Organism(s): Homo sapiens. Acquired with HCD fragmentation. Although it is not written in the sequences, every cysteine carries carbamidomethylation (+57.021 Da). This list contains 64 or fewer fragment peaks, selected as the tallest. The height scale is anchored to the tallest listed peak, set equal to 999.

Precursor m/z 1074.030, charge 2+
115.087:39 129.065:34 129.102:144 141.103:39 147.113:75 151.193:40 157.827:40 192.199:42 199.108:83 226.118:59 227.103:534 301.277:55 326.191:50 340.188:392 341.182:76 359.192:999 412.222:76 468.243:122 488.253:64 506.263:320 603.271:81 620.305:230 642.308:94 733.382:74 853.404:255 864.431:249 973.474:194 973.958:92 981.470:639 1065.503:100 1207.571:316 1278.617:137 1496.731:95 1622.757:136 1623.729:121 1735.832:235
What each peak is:
129.10,y1-H2O
147.11,y1
199.11,internal-TP
227.10,internal-PQ[Deamidated]
341.18,y3-H2O
359.19,y3
488.25,y4-H2O
506.26,y4
603.27,y5-NH3
620.31,y5
642.31,b12++
733.38,y6
853.40,y15-H2O++
864.43,y7
1065.50,prec-NH3++
1207.57,y10
1278.62,y11
Suggested sequence: PKTPQ[Deamidated]QTSASQQMLNFPDK (speculative); PKTPQQ[Deamidated]TSASQQMLNFPDK (speculative); PKTPQQTSASQQMLNFPDK via the M+1 peak (speculative)
Organism: Homo sapiens | Precursor neutral mass: 2146.045 Da